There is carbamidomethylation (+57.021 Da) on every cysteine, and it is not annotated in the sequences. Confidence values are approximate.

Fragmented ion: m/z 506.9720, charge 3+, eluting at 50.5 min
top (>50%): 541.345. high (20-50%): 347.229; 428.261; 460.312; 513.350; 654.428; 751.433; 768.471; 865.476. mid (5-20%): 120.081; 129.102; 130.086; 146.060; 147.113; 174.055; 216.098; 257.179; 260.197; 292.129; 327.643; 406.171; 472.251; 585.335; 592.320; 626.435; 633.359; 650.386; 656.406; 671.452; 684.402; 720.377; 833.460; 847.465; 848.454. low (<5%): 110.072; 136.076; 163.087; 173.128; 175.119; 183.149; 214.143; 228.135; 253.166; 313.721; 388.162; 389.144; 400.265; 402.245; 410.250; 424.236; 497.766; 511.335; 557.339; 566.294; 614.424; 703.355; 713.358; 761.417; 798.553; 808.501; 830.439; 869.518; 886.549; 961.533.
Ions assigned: 147.113 y1 +K | 260.197 y2 +L | 347.229 y3 +S | 460.312 y4 +I | 650.386 y5 +W(+3.99) | 751.433 y6 +T | 865.476 y7 +N | 428.261 b4 | 541.345 b5 +I | 654.428 b6 +L | 768.471 b7 +N | 869.518 b8 +T | 129.102 y1-H2O | 130.086 y1-NH3 | 633.359 y5-NH3 | 847.465 y7-H2O | 848.454 y7-NH3 | 424.236 y7-H2O^2+ | 961.533 y8-NH3 | 253.166 b2-NH3 | 410.250 b4-H2O | 400.265 a4 | 513.350 a5 | 626.435 a6 | 216.098 int. NT | 228.135 int. LN | 292.129 int. TW(+3.99) | 388.162 int. NTW(+3.99)-H2O | 406.171 int. NTW(+3.99)
Hits:
1. LRASILNTW(+3.99)ISLK: 0.90
Calculated mass: 1517.8930 Da; Precursor error: +0.8 ppm; Bond coverage: 9 of 12; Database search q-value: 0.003; Measured neutral mass: 1517.894 Da; Stretches of unproven order: L1-S4

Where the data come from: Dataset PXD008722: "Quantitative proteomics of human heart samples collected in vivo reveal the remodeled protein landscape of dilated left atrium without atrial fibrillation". Species sampled: Homo sapiens. Recorded for this sample: material: right atrium biopsy; clinical group: mitral valve regurgitation; fraction: 7. The sample was digested using trypsin. The instrument was Q Exactive, and the fragmentation method was HCD.